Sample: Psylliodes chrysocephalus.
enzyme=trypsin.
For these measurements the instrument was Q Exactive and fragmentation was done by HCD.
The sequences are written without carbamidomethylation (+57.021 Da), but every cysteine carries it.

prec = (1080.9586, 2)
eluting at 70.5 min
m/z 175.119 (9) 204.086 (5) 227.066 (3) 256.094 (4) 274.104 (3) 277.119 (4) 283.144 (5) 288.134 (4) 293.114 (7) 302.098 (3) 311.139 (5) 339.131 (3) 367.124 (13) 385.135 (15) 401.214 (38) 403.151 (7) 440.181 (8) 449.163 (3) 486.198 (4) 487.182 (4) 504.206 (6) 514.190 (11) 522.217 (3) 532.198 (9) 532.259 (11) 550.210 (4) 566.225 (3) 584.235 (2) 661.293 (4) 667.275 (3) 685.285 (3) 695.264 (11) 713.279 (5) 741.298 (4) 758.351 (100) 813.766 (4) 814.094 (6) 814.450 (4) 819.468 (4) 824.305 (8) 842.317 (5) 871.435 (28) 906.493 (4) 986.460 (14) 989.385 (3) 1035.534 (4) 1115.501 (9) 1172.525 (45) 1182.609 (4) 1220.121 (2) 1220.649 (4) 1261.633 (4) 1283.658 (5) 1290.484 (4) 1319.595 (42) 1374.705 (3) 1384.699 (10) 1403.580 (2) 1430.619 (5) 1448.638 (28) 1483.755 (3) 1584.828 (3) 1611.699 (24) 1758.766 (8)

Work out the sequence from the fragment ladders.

The precursor sits at m/z 1080.9586 with charge 2+, so the neutral mass is 2159.903 Da.

The y ions, taken from the C-terminus, build up from water plus a proton (19.018):
y1 175.119: +156.101 = R
y3 401.214: +226.095 = a gap that could be E + P
y4 532.259: +131.045 = M
y5 661.293: +129.034 = E
y6 758.351: +97.058 = P
y7 871.435: +113.084 = L/I
y8 986.460: +115.025 = D
y9 1115.501: +129.041 = E
y10 1172.525: +57.024 = G
y11 1319.595: +147.070 = F
y12 1448.638: +129.043 = E
y13 1611.699: +163.061 = Y
y14 1758.766: +147.067 = F
Last y ion to MH+: 402.14 = unidentified residues

Here is the b series, read from the N-terminus and starting from a proton (1.007):
b? 302.098: +301.091 = a gap that could be D + W
b? 403.151: +101.053 = T
b? 550.210: +147.059 = F
b? 713.279: +163.069 = Y
b? 842.317: +129.038 = E
b? 989.385: +147.068 = F
b? 1290.484: +301.099 = a gap that could be D + W
b? 1403.580: +113.096 = L/I

Together the steps give [gap 301.091]TFYEFGEDLPEM[gap 226.095]R, with each open stretch written as its mass. Mass does not tell L from I, so L stands for either.

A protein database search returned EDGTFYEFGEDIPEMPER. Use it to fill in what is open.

The gap of 301.091 is EDG, calculated 301.091.
The gap of 226.095 is PE, calculated 226.095.
Peptide mass: 2159.899 Da (calculated).

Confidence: 0.99
Assignments: y1 = 175.119 | b2-H2O = 227.066 | a3 = 274.104 | internal EF = 277.119 | internal FY-CO = 283.144 | internal YE = 293.114 | b3 = 302.098 | internal FY = 311.139 | b4-H2O = 385.135 | y3 = 401.214 | b4 = 403.151 | internal FYE = 440.181 | a5 = 522.217 | b5-H2O = 532.198 | y4 = 532.259 | b5 = 550.210 | internal PEMPE = 584.235 | y5 = 661.293 | a6 = 685.285 | b6-H2O = 695.264 | b6 = 713.279 | y6 = 758.351 | b7-H2O = 824.305 | b7 = 842.317 | y7 = 871.435 | y8 = 986.460 | b8 = 989.385 | y9 = 1115.501 | y10 = 1172.525 | b11 = 1290.484 | y11 = 1319.595 | b12 = 1403.580 | y12-H2O = 1430.619 | y12 = 1448.638 | y13 = 1611.699 | y14 = 1758.766